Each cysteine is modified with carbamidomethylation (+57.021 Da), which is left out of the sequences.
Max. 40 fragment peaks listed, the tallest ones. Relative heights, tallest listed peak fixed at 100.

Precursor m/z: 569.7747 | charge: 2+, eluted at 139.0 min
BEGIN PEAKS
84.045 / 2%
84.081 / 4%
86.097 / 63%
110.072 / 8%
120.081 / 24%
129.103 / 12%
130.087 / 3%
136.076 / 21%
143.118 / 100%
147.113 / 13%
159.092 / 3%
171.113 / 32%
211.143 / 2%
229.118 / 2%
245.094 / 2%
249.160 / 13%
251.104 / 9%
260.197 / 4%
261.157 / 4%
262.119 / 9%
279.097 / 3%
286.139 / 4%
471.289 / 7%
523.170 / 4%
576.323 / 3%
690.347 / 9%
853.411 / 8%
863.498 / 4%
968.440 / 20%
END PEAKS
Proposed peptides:
1. GLDYDEWIK, 40%
2. GIDYDEWLK, 40%
3. GLDYDEWLK, 15%
The sequence fits with Ile and with Leu.
Measured neutral mass: 1137.535 Da
Interpreted peaks (best match):
147.113  y1+
260.197  y2+
690.347  y5+
853.411  y6+
968.440  y7+
171.113  b2+
286.139  b3+
129.103  y1-H2O+
130.087  y1-NH3+
143.118  a2+
229.118  LD internal
251.104  DY-CO internal
279.097  DY internal
523.170  DYDE internal
84.045  immonium E-H2O
84.081  immonium K-NH3
86.097  immonium L/I
136.076  immonium Y
159.092  immonium W

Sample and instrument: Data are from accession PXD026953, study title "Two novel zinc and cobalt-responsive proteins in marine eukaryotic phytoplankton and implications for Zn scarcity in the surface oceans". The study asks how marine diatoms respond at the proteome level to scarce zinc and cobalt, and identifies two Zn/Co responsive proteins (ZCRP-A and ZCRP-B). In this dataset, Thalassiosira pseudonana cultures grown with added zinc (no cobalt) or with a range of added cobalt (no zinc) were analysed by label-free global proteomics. Sample conditions: organism: Thalassiosira pseudonana; strain: CCMP1335; material: whole cells; treatment: zinc added (no cobalt); time: log phase; medium: EDTA-buffered trace metal seawater medium. The protease here was trypsin. Instrument | Q Exactive.